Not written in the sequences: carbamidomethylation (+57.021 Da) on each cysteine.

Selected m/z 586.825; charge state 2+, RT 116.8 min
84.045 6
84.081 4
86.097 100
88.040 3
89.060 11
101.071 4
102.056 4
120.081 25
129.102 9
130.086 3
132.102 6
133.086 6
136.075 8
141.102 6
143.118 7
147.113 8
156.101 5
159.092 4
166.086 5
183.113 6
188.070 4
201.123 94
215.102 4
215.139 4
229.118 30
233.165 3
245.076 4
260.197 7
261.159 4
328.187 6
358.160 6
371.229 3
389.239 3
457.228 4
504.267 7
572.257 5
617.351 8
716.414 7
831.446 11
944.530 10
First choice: DILDVLDEIK (confident)
Mods: none; Formula: C52H89N11O19; Calculated monoisotopic mass: 1171.6336 Da; From protein: Adenylosuccinate synthetase isozyme 1 (adss1, Q6NSN5); Protein positions: 364-373; Taxon: Danio rerio; Measured neutral mass: 1171.635 Da
Fragment assignments: 147.113 = y1, 260.197 = y2, 389.239 = y3, 504.267 = y4, 617.351 = y5, 716.414 = y6, 831.446 = y7, 944.530 = y8, 229.118 = b2, 457.228 = b4, 129.102 = y1-H2O, 130.086 = y1-NH3, 371.229 = y3-H2O, 88.040 = a1, 201.123 = a2, 215.102 = internal DV, 245.076 = internal DE, 328.187 = internal LDV, 358.160 = internal LDE, 84.045 = immonium E-H2O, 84.081 = immonium K-NH3, 86.097 = immonium L/I, 102.056 = immonium E

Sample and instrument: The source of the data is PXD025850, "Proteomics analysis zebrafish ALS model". The sample under study is from Danio rerio. Sample conditions: material: whole larvae; time: 6 days post fertilization. The digesting enzyme was trypsin. Spectra from Q Exactive.